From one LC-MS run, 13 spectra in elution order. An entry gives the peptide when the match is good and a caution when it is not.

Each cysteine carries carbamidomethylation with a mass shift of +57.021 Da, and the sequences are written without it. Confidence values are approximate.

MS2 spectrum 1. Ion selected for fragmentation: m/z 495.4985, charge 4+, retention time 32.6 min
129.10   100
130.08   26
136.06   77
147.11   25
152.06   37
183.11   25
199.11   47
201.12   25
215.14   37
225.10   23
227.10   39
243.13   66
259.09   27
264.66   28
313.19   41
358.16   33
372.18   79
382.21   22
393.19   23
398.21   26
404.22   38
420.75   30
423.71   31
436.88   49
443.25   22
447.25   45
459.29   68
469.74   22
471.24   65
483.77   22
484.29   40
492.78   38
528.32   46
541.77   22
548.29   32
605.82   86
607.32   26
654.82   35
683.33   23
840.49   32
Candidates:
#1 IEEVLSPEGSPSKS[Phospho]PSKK [95%]
Monoisotopic mass: 1977.9660 Da
Error: -0.6 ppm
Taxon: Homo sapiens
Measured neutral mass: 1977.965 Da
Assignments:
  129.10 y1-H2O
  147.11 y1
  199.11 int. PE-CO
  201.12 int. LS
  215.14 a2
  227.10 int. PE
  243.13 b2
  259.09 int. EE
  264.66 y5-H3PO4 2+
  313.19 int. PSK
  358.16 int. EEV
  372.18 b3
  420.75 y8-H3PO4 2+
  436.88 y12 3+
  443.25 a4
  459.29 y4
  469.74 y8 2+
  471.24 b4
  492.78 y10-H3PO4 2+
  528.32 y5-H3PO4
  541.77 y10 2+
  605.82 y12-H3PO4 2+
  654.82 y12 2+
  840.49 y8-H3PO4

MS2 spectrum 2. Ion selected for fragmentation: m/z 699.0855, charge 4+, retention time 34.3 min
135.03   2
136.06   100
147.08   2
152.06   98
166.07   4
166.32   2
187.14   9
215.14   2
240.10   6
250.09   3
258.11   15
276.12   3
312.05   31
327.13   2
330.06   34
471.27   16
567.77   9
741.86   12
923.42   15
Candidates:
#1 SSTLGQEERPPEPPPGPPSKSS[Phospho]PQAR [40%]
#2 SSTLGQEERPPEPPPGPPSKS[Phospho]SPQAR [10%]
#3 SSTLGQEERPPEPPPGPPS[Phospho]KSSPQAR [10%]
Measured neutral mass: 2792.313 Da
Assignments for the first candidate:
  147.08 a2
  258.11 b3-H2O
  276.12 b3
  471.27 y4
  567.77 y10 2+
  741.86 y14 2+

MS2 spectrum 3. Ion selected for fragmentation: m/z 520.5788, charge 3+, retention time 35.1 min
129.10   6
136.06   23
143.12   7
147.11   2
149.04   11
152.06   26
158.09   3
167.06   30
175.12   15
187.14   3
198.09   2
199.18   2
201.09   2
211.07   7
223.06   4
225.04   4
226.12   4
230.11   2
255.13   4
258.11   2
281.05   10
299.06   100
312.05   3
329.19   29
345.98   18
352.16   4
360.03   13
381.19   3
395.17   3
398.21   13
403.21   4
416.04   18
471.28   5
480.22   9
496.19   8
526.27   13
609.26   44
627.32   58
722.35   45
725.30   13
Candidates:
#1 VDHGAEIITQS[Phospho]PGR [99%]
Monoisotopic mass: 1558.7141 Da
Error: +0.3 ppm
Taxon: Homo sapiens
Measured neutral mass: 1558.715 Da
Assignments:
  158.09 y1-NH3
  175.12 y1
  201.09 int. AE
  230.11 int. TQ
  258.11 int. GAE
  329.19 y3
  352.16 b3
  395.17 int. HGAE
  398.21 y4-H3PO4
  480.22 b5
  496.19 y4
  526.27 y5-H3PO4
  609.26 b6
  627.32 y6-H3PO4
  722.35 b7
  725.30 y6

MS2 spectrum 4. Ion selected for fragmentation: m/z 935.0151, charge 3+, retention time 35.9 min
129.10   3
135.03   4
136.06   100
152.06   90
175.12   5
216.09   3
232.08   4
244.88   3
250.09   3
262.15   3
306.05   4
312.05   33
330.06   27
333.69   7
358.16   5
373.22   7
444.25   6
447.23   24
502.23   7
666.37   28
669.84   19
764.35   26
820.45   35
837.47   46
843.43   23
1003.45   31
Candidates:
#1 T[Phospho]CEERPAEDGSDEEDPDSMEAPTR [45%]
#2 TCEERPAEDGS[Phospho]DEEDPDSMEAPTR [15%]
Measured neutral mass: 2802.023 Da
Assignments for the first candidate:
  175.12 y1
  373.22 y3
  444.25 y4
  502.23 y9 2+
  1003.45 y9

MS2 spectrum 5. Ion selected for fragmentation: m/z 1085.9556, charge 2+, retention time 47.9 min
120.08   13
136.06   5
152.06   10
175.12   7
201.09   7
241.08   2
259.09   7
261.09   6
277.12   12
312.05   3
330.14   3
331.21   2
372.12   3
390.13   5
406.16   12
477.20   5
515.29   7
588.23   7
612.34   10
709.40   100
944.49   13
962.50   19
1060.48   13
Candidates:
#1 EAFEEMEGTSPSS[Phospho]PPPSGVR [75%]
#2 EAFEEMEGTSPS[Phospho]SPPPSGVR [10%]
Taxon: Homo sapiens
Measured neutral mass: 2169.897 Da
Assignments for the first candidate:
  120.08 Imm-F
  175.12 y1
  201.09 b2
  241.08 int. EE-H2O
  259.09 int. EE
  261.09 int. EM
  277.12 int. FE
  330.14 b3-H2O
  331.21 y3
  372.12 int. EEM-H2O
  390.13 int. EEM
  406.16 int. FEE
  477.20 b4
  515.29 y5
  588.23 b5-H2O
  612.34 y6
  709.40 y7
  962.50 y10-H3PO4
  1060.48 y10

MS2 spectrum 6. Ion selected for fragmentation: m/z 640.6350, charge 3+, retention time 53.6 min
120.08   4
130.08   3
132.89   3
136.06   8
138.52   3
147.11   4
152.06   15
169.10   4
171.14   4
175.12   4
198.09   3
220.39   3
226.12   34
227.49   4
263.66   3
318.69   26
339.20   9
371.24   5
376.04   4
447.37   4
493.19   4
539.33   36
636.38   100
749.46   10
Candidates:
#1 S[Phospho]QSFSEAEPQLPPAPVR [65%]
#2 SQSFS[Phospho]EAEPQLPPAPVR [15%]
#3 SQS[Phospho]FSEAEPQLPPAPVR [10%]
Taxon: Homo sapiens
Measured neutral mass: 1918.883 Da
Assignments for the first candidate:
  120.08 Imm-F
  169.10 int. PA
  175.12 y1
  198.09 b2-H3PO4
  226.12 int. PQ
  318.69 y6 2+
  339.20 int. PQL
  371.24 y3
  539.33 y5
  636.38 y6
  749.46 y7

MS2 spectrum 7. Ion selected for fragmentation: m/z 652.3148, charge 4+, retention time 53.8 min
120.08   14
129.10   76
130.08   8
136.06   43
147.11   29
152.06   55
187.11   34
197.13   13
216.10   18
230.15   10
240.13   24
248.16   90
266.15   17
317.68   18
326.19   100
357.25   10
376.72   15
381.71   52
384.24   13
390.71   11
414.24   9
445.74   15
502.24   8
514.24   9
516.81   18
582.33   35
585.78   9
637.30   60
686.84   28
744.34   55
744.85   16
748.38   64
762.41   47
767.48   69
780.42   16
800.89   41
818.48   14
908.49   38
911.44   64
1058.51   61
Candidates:
#1 KLGDVS[Phospho]PTQIDVSQFGSFKEDTK [98%]
Monoisotopic mass: 2605.2313 Da
Error: -0.5 ppm
Taxon: Homo sapiens
Measured neutral mass: 2605.230 Da
Assignments:
  120.08 Imm-F
  129.10 y1-H2O
  147.11 y1
  187.11 int. VS
  216.10 int. SQ
  230.15 y2-H2O
  248.16 y2
  390.71 b8-H3PO4 2+
  414.24 b4
  637.30 y11 2+
  686.84 y12 2+
  744.34 y13 2+
  780.42 b8-H3PO4
  800.89 y14 2+
  908.49 b9-H3PO4
  911.44 y8
  1058.51 y9

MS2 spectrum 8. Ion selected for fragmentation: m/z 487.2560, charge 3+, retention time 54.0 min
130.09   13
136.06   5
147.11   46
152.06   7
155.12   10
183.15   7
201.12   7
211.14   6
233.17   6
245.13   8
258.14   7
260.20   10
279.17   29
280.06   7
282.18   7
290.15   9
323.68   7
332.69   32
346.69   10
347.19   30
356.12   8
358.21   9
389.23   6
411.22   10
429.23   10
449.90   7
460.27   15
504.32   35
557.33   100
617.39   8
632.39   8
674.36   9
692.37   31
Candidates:
#1 SLTAHS[Phospho]LLPLAEK [60%]
#2 SLT[Phospho]AHSLLPLAEK [30%]
#3 S[Phospho]LTAHSLLPLAEK [10%]
Taxon: Homo sapiens
Measured neutral mass: 1458.746 Da
Assignments for the first candidate:
  130.09 y1-NH3
  147.11 y1
  183.15 int. LP-CO
  201.12 b2
  211.14 int. LP
  258.14 y2-H2O
  279.17 y5 2+
  282.18 int. PLA
  290.15 b6-H3PO4 2+
  346.69 b7-H3PO4 2+
  347.19 y3
  411.22 int. PLAE
  460.27 y4
  557.33 y5
  692.37 b7-H3PO4

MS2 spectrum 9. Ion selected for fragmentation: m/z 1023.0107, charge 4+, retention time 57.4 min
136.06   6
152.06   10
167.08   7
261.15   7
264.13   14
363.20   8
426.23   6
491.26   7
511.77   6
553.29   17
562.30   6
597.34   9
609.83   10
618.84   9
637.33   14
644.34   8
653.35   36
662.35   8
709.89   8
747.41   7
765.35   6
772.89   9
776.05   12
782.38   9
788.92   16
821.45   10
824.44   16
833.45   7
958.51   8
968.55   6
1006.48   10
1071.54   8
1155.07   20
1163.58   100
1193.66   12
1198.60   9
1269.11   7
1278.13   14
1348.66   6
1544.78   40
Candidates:
#1 S[Phospho]PPVQPHTPVTISLGTAPSLQNNQPVEFNHAINYVNK [95%]
Monoisotopic mass: 4088.0157 Da
Error: -0.5 ppm
Taxon: Homo sapiens
Measured neutral mass: 4088.014 Da
Assignments:
  167.08 b2-H3PO4
  261.15 y2
  264.13 b3-H3PO4
  363.20 b4-H3PO4
  426.23 int. PSLQ
  491.26 b5-H3PO4
  511.77 b10-H3PO4 2+
  562.30 b11-H3PO4 2+
  618.84 b12-H3PO4 2+
  637.33 y5
  662.35 b13-H3PO4 2+
  747.41 b15-H3PO4 2+
  772.89 y13 2+
  776.05 y20 3+
  821.45 y7
  833.45 b17-H3PO4 2+
  958.51 y8
  1006.48 y17-NH3 2+
  1071.54 y18 2+
  1155.07 y20-NH3 2+
  1163.58 y20 2+
  1269.11 y23-H2O 2+
  1278.13 y23 2+
  1348.66 y11
  1544.78 y13

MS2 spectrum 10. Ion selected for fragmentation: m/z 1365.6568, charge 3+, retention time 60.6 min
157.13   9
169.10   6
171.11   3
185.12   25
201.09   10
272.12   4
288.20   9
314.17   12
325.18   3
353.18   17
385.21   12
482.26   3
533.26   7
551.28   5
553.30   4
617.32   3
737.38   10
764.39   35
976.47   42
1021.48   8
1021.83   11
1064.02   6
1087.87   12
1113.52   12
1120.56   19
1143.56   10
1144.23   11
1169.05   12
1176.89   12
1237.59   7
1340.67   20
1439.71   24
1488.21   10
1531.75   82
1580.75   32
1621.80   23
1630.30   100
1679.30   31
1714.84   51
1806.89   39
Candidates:
#1 LAEAPSPAPTPSPTPVEDLGPQTSTSPGRLS[Phospho]PDFAEELR [50%]
#2 LAEAPSPAPTPSPTPVEDLGPQTSTS[Phospho]PGRLSPDFAEELR [25%]
#3 LAEAPSPAPTPSPTPVEDLGPQTS[Phospho]TSPGRLSPDFAEELR [5%]
Measured neutral mass: 4093.949 Da
Assignments for the first candidate:
  157.13 a2
  169.10 int. AP
  171.11 int. LG
  201.09 int. AE
  272.12 int. AEA
  288.20 y2
  314.17 b3
  353.18 int. APSP
  385.21 b4
  482.26 b5
  551.28 b6-H2O
  617.32 y5
  737.38 b8
  764.39 y6
  976.47 y8
  1064.02 y20-H3PO4 2+
  1120.56 y21-H3PO4 2+
  1340.67 y25-H3PO4 2+
  1439.71 y27-H3PO4 2+
  1531.75 y29-H3PO4 2+
  1580.75 y29 2+
  1714.84 y33-H3PO4 2+
  1806.89 y35-H3PO4 2+

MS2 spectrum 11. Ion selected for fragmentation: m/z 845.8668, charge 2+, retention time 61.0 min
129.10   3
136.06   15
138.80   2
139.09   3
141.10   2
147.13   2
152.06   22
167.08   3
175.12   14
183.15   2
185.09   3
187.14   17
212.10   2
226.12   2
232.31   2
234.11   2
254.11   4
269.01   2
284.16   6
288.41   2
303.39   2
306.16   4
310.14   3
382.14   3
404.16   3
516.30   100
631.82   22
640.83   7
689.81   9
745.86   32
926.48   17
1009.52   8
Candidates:
#1 TIS[Phospho]PSTS[Phospho]NNIPLMR [80%]
Measured neutral mass: 1689.719 Da
Assignments:
  167.08 int. PS-H2O
  175.12 y1
  185.09 int. PS
  187.14 a2
  284.16 b3-H3PO4
  306.16 y2
  382.14 b3
  516.30 y4
  689.81 y12-H3PO4 2+
  926.48 y8-H3PO4

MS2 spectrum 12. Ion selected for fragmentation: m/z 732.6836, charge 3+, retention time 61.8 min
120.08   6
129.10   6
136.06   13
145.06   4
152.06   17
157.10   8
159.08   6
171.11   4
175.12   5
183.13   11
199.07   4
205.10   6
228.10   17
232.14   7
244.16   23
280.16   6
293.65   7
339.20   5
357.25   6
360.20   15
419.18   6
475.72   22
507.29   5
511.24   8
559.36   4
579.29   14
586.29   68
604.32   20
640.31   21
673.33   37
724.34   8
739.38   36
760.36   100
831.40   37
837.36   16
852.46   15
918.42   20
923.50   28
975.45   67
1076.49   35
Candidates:
#1 T[Phospho]MSPIQVLAVTGSASSPEQGR [50%]
#2 TMS[Phospho]PIQVLAVTGSASSPEQGR [50%]
Taxon: Homo sapiens
Measured neutral mass: 2195.029 Da
Assignments for the first candidate:
  145.06 int. GS
  159.08 int. TG
  171.11 int. AV
  175.12 y1
  232.14 y2
  293.65 y5 2+
  339.20 int. PIQ
  360.20 y3
  579.29 y12-H2O 2+
  586.29 y5
  640.31 b6-H3PO4
  673.33 y6
  739.38 b7-H3PO4
  760.36 y7
  831.40 y8
  837.36 b7
  852.46 b8-H3PO4
  918.42 y9
  923.50 b9-H3PO4
  975.45 y10
  1076.49 y11

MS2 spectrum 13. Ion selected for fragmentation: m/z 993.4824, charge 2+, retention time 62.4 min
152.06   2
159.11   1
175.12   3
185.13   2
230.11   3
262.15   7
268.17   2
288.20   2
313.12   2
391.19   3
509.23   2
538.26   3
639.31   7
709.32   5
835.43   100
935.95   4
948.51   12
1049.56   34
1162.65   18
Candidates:
#1 LAT[Phospho]QSNEITIPVTFESR [50%]
#2 LATQS[Phospho]NEITIPVTFESR [45%]
Taxon: Homo sapiens
Measured neutral mass: 1984.950 Da
Assignments for the first candidate:
  175.12 y1
  185.13 b2
  262.15 y2
  268.17 b3-H3PO4
  391.19 y3
  538.26 y4
  639.31 y5
  835.43 y7
  948.51 y8
  1049.56 y9
  1162.65 y10

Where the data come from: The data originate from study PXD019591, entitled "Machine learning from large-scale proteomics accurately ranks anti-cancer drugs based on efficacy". Derived from Homo sapiens. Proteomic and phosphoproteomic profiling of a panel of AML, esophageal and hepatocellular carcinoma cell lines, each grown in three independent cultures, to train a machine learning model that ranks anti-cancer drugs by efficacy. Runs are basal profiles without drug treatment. Experimental condition: material: cancer cell line. Protease used: trypsin. Run on Q Exactive Plus.